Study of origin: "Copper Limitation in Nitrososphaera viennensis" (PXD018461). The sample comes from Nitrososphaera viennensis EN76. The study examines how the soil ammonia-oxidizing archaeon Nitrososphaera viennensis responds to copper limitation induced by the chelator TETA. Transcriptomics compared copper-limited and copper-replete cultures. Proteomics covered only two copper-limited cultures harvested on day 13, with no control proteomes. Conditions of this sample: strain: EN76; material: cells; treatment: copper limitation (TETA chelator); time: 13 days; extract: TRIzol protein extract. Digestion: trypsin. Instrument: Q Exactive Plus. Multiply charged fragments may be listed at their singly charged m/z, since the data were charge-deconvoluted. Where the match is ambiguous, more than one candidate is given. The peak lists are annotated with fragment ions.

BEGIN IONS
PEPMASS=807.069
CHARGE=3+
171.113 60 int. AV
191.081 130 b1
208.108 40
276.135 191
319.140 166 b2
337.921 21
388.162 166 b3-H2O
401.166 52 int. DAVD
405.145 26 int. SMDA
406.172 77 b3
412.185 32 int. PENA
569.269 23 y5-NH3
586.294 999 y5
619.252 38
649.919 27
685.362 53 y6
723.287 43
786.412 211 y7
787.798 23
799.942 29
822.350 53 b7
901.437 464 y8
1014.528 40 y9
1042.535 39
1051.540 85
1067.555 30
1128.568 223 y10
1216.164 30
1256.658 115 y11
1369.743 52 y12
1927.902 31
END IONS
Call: (carb)-FQSMDAVDILKNIDTVPENAR 90%
Modified residues: carbamylation on the N-terminus; Calculated monoisotopic mass: 2418.1849 Da; Explained intensity: 82%; Bond coverage: 12 of 20; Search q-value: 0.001; Source protein: Superoxide dismutase (sodA, A0A060HP82); Location: 59-79